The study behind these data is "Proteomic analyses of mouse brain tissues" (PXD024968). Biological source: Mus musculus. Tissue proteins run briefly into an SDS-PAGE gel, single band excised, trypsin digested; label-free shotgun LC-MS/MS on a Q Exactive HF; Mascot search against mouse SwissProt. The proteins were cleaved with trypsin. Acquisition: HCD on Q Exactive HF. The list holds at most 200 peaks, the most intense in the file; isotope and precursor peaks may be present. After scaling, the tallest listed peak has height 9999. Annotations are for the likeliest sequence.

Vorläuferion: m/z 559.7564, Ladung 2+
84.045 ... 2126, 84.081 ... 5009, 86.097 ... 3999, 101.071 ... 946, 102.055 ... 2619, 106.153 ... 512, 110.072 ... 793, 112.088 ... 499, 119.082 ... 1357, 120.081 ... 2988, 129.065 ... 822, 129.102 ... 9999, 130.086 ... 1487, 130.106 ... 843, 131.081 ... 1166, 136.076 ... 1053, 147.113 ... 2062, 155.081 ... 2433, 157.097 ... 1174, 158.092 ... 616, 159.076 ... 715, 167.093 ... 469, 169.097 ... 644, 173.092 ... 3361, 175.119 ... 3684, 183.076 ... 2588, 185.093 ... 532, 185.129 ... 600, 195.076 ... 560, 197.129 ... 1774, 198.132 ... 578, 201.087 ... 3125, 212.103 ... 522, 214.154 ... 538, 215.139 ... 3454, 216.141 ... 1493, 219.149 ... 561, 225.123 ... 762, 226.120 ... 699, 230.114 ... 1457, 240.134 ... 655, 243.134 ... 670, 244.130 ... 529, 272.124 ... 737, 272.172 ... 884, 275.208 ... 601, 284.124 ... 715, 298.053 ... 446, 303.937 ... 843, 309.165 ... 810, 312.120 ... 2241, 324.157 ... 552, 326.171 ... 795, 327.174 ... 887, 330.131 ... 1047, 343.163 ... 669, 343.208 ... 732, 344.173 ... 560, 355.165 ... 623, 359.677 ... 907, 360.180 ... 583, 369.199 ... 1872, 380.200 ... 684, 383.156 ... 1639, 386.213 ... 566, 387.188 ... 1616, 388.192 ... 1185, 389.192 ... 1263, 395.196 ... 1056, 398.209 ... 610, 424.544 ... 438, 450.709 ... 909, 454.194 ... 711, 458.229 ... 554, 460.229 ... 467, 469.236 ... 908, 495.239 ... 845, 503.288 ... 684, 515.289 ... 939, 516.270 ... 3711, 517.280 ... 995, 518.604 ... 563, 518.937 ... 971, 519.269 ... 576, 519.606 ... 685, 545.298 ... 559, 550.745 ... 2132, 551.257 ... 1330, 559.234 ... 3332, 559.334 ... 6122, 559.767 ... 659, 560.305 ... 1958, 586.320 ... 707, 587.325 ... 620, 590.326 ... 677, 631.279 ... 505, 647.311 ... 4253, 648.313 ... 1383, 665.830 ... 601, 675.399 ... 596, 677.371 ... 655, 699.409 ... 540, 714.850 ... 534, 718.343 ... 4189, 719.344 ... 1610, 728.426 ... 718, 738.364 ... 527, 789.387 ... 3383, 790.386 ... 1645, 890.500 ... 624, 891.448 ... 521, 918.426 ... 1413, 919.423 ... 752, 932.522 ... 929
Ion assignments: 175.12: y1, 369.20: y2, 516.27: y3, 647.31: y4, 324.16: y4(2+), 718.34: y5, 359.68: y5(2+), 789.39: y6, 395.20: y6(2+), 918.43: y7, 495.24: y8(2+), 201.09: b2, 330.13: b3, 158.09: y1-NH3, 450.71: y7-H2O(2+), 183.08: b2-H2O, 312.12: b3-H2O, 383.16: b4-H2O, 454.19: b5-H2O, 102.06: a1, 173.09: a2, 550.75: precursor-H2O(2+), 272.12: int(AEA), 343.16: int(AEAA), 84.05: immonium E-H2O, 110.07: immonium H, 112.09: immonium R-NH3, 120.08: immonium F, 360.18: y5(2+) M+1, 648.31: y4 M+1, 719.34: y5 M+1, 790.39: y6 M+1, 919.42: y7 M+1
Proposed sequence: EAEAAMFH(+57.02)R, 90%
Error: +0.7 ppm; Explained intensity: 39%; Bond coverage: 8 of 8; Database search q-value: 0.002; Protein match: Isoform M1 of Pyruvate kinase PKM (Pkm, P52480-2); Position in protein: 384-392; Taxon: Mus musculus; Residues whose order the peaks leave open: none